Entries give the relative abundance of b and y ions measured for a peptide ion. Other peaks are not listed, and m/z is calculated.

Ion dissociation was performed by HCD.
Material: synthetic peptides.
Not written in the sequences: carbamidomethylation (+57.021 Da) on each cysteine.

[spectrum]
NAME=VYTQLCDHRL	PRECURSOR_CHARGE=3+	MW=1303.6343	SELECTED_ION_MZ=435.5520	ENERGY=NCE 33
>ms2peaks
132.10[22] = y1
213.13[4] = y3²⁺
263.14[10] = b2
288.20[12] = y2
350.66[6] = y5²⁺
407.21[12] = y6²⁺
425.26[100] = y3
521.76[16] = y8²⁺
540.29[19] = y4
603.29[4] = y9²⁺
700.32[69] = y5
813.40[74] = y6
941.46[15] = y7
1042.51[7] = y8

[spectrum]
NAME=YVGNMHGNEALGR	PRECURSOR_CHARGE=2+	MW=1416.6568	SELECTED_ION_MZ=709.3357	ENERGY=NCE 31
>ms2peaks
175.12[15] = y1
263.14[22] = b2
345.22[11] = y3
416.26[13] = y4
427.22[32] = y8²⁺
434.20[13] = b4
549.76[13] = y10²⁺
578.27[91] = y11²⁺
627.80[29] = y12²⁺
659.35[9] = y6
702.30[11] = b6
716.37[100] = y7
853.43[62] = y8
984.47[21] = y9
1098.51[10] = y10
1155.53[47] = y11

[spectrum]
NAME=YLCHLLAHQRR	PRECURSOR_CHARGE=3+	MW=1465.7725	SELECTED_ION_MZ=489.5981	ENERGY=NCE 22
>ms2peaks
175.12[2] = y1
277.15[11] = b2
334.19[1] = y5²⁺
390.73[3] = y6²⁺
437.19[4] = b3
447.28[5] = y7²⁺
515.80[27] = y8²⁺
595.82[100] = y9²⁺
646.84[3] = b10²⁺
652.36[17] = y10²⁺

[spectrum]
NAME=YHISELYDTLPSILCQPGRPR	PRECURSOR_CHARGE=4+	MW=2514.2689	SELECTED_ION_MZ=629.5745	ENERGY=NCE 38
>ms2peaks
175.12[4] = y1
272.17[7] = y2
301.13[17] = b2
414.21[12] = b3
427.57[6] = y11³⁺
435.72[4] = y7²⁺
492.26[8] = y8²⁺
501.25[3] = b4
548.81[8] = y9²⁺
561.76[1] = b9²⁺
582.35[7] = y5
592.32[20] = y10²⁺
630.29[9] = b5
640.85[100] = y11²⁺
697.39[3] = y12²⁺
710.41[2] = y6
743.37[18] = b6
747.91[4] = y13²⁺
805.43[4] = y14²⁺
870.44[4] = y7
906.44[4] = b7
967.47[2] = b16²⁺
983.52[2] = y8
1021.46[5] = b8
1122.51[3] = b9

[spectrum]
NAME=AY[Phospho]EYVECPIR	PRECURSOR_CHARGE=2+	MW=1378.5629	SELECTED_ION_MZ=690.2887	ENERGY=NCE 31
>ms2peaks
175.12[18] = y1
288.20[2] = y2
315.07[90] = b2
385.26[30] = y3
444.12[100] = b3
545.29[51] = y4
607.18[25] = b4
674.33[94] = y5
706.25[5] = b5
773.40[77] = y6
936.46[78] = y7
1065.50[67] = y8
1308.53[4] = y9

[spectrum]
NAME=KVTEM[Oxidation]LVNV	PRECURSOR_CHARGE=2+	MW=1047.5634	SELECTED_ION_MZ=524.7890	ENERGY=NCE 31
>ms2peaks
118.09[25] = y1
228.17[6] = b2
232.13[77] = y2
303.15[31] = b5²⁺
329.22[6] = b3
331.20[3] = y3
359.69[5] = b6²⁺
409.23[3] = b7²⁺
458.26[13] = b4
605.30[67] = b5
718.38[100] = b6
817.45[47] = b7
931.49[18] = b8

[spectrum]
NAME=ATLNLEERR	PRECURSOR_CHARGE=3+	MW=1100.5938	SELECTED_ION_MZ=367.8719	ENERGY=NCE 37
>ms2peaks
166.11[34] = y2²⁺
173.09[22] = b2
175.12[100] = y1
230.63[32] = y3²⁺
295.16[5] = y4²⁺
331.22[17] = y2
351.70[24] = y5²⁺
408.72[54] = y6²⁺
460.26[9] = y3
465.26[43] = y7²⁺
515.79[11] = y8²⁺
589.31[10] = y4
642.35[11] = b6
702.39[7] = y5
816.43[6] = y6